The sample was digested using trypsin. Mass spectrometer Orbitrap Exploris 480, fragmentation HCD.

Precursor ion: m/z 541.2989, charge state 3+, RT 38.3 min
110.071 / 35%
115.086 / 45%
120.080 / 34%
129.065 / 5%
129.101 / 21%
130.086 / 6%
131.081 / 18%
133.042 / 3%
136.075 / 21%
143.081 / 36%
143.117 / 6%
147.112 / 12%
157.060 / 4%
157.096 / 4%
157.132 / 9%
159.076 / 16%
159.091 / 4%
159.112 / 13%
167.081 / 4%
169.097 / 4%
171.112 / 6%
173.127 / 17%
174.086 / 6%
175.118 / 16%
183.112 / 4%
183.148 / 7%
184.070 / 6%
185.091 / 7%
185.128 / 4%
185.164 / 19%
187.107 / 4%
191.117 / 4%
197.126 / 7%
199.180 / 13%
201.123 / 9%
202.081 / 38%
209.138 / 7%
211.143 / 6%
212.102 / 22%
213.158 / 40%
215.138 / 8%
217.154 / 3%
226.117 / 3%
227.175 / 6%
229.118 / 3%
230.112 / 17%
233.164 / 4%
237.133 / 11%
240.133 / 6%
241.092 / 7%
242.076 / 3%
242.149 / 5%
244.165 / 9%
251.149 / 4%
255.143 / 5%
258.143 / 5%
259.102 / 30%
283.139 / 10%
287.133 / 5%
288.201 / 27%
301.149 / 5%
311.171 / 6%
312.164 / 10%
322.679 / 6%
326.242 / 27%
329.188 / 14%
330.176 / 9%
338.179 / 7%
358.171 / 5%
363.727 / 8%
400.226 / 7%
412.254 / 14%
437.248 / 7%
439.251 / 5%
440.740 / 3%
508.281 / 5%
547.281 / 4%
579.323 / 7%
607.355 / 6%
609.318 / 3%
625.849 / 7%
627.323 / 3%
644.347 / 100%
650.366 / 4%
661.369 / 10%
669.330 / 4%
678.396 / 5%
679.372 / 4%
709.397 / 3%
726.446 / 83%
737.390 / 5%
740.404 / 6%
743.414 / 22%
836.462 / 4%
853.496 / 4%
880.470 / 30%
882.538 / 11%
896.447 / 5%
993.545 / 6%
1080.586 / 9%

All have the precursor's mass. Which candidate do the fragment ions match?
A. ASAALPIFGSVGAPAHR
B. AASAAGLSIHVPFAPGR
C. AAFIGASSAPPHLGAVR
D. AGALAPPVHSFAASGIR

Option: B; peptide: AASAAGLSIHVPFAPGR. Matches among the b and y ions: 5 for A, 16 for B, 3 for C and 3 for D.

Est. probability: 99%
Ions assigned:
mz,ion
110.07,imm(H)
115.09,a2
120.08,imm(F)
143.08,b2
175.12,y1
212.10,b3-H2O
226.12,internal-APG
230.11,b3
240.13,internal-GLS-H2O
242.15,internal-AGL
258.14,internal-GLS
283.14,b4-H2O
287.13,internal-SAAG
301.15,b4
312.16,y3-NH3
322.68,y6++
329.19,y3
338.18,internal-SIH
400.23,y4
437.25,internal-SIHV
440.74,y8++
625.85,y12++
627.32,y6-NH3
644.35,y6
661.37,y13++
740.40,y15++
743.41,y7
880.47,y8
993.55,y9
1080.59,y10